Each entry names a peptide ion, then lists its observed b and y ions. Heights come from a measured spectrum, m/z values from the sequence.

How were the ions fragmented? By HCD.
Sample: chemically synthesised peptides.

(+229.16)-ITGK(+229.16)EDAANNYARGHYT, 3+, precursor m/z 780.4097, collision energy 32
283.129 3 y_2
343.254 12 b_1
444.302 3 b_2
477.209 3 y_4
494.316 8 b_5 2+
551.829 100 b_6 2+
587.348 7 b_7 2+
619.289 2 y_11 2+
622.866 11 b_8 2+
679.888 7 b_9 2+
704.347 4 y_6
736.909 8 b_10 2+
818.441 6 b_11 2+
853.959 4 b_12 2+
867.411 3 y_7
932.010 3 b_13 2+
948.464 6 y_15 2+
981.454 3 y_8
998.987 18 y_16 2+
1029.050 4 b_15 2+
1095.497 6 y_9
1166.534 4 y_10
1237.571 22 y_11
1352.598 3 y_12

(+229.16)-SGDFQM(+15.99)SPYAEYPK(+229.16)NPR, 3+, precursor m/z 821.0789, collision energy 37
175.119 9 y_1
272.172 23 y_2
317.202 12 b_1
374.224 5 b_2
386.215 6 y_3
420.766 22 y_5 2+
489.251 100 b_3
502.298 46 y_6 2+
566.819 6 y_7 2+
602.338 9 y_8 2+
636.319 31 b_4
683.869 3 y_9 2+
732.396 54 y_10 2+
743.473 2 y_4
764.378 49 b_5
775.912 15 y_11 2+
840.525 36 y_5
849.430 5 y_12 2+
911.413 5 b_6
986.993 2 y_14 2+
998.445 10 b_7
1003.589 16 y_6
1073.017 2 y_16 2+
1132.631 11 y_7
1203.668 9 y_8
1366.732 5 y_9
1463.784 11 y_10
1550.816 3 y_11

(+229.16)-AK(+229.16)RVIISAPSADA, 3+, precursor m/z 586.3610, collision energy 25
205.082 96 y_2
276.119 11 y_3
460.204 37 y_5
513.863 4 b_5 2+
570.405 11 b_6 2+
613.921 19 b_7 2+
649.440 100 b_8 2+
741.482 70 b_10 2+
777.001 96 b_11 2+
834.514 33 b_12 2+